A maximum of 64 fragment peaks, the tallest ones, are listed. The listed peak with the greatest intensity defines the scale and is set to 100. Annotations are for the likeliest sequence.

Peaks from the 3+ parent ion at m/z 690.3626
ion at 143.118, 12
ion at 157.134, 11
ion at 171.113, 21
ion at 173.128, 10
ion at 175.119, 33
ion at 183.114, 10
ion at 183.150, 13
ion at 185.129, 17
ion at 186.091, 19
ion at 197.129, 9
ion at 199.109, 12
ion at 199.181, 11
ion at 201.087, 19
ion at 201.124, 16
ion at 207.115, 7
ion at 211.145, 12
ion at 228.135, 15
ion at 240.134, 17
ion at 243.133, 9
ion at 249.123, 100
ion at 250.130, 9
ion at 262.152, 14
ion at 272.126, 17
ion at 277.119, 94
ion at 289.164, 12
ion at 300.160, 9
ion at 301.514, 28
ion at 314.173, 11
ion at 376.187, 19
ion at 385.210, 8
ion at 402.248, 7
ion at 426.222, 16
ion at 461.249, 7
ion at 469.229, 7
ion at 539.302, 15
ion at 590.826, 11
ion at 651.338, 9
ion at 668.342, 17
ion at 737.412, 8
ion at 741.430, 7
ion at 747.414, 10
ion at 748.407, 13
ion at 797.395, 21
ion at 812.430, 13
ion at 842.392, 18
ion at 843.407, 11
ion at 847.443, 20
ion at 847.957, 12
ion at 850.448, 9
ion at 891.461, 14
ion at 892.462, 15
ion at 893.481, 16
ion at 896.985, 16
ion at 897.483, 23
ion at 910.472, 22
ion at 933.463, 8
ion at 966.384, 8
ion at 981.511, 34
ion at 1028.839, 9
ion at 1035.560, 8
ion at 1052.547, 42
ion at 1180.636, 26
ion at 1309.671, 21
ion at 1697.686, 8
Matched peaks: 175.119 (y1 +R), 289.164 (y2 +N), 426.222 (y3 +H), 539.302 (y4 +L), 668.342 (y5 +E), 797.395 (y6 +E), 910.472 (y7 +L), 981.511 (y8 +A), 1052.547 (y9 +A), 1180.636 (y10 +K), 590.826 (y10 2+), 1309.671 (y11 +E), 747.414 (y13 2+ +AL), 847.443 (y15 2+ +AE), 896.985 (y16 2+ +V), 277.119 (b2 +FE), 376.187 (b3 +V), 892.462 (y7-H2O), 249.123 (a2), 143.118 (VA-CO internal), 157.134 (AL-CO internal), 171.113 (VA internal), 185.129 (AL internal), 201.087 (AE internal), 243.133 (LE internal), 272.126 (AEA internal), 314.173 (EAL internal), 385.210 (AEAL internal), 897.483 (y16 2+ isotope)
Peptide call: FEVAEALEKAALEELHNR
Confidence in the match: very high, 99%
Elemental formula: C91H145N25O30
Calculated monoisotopic mass: 2068.0589 Da
Error: +3.4 ppm
Bond coverage: 14 of 17
Protein: citrate synthase (unknown stereospecificity) (OGH68_15845, A0ABY6I728)
Protein's organism: Streptomyces peucetius
Order not fixed by the main ion series: F1-E2, A4-E5, A6-L7

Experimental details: Organism(s): Streptomyces peucetius subsp. caesius. Proteolysis: trypsin. Instrument: Q Exactive HF, HCD.